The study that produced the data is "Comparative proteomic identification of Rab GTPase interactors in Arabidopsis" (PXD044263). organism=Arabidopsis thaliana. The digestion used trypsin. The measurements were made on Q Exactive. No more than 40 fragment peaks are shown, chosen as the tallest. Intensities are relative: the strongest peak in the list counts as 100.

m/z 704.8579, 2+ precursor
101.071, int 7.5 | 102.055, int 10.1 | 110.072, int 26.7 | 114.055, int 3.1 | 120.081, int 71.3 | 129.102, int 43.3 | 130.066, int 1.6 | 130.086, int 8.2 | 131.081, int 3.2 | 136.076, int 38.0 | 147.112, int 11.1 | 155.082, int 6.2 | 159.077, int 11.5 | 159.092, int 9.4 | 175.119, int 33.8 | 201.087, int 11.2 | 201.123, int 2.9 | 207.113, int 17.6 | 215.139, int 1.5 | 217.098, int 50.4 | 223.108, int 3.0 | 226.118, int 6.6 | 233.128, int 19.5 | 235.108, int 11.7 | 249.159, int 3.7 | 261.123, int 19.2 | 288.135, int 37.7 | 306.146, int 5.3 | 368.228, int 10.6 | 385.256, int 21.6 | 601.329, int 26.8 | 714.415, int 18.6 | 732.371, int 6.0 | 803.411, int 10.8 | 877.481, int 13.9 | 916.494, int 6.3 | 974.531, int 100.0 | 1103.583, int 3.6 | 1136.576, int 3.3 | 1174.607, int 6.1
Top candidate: FSAEPYISEPLR (secure)
PTMs: none; Theoretical neutral mass: 1407.7034 Da; Explained intensity: 77%; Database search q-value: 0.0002; Measured neutral mass: 1407.701 Da
Fragment matches:
ion	m/z
immonium E	102.055
immonium F	120.081
int. SA-CO	131.081
immonium Y	136.076
int. SA	159.077
y1	175.119
int. AE	201.087
int. IS	201.123
a2	207.113
b2-H2O	217.098
int. PY-CO	233.128
b2	235.108
int. PY	261.123
b3-H2O	288.135
b3	306.146
y3-NH3	368.228
y3	385.256
y5	601.329
y6	714.415
y7	877.481
y8	974.531
y9	1103.583
y10	1174.607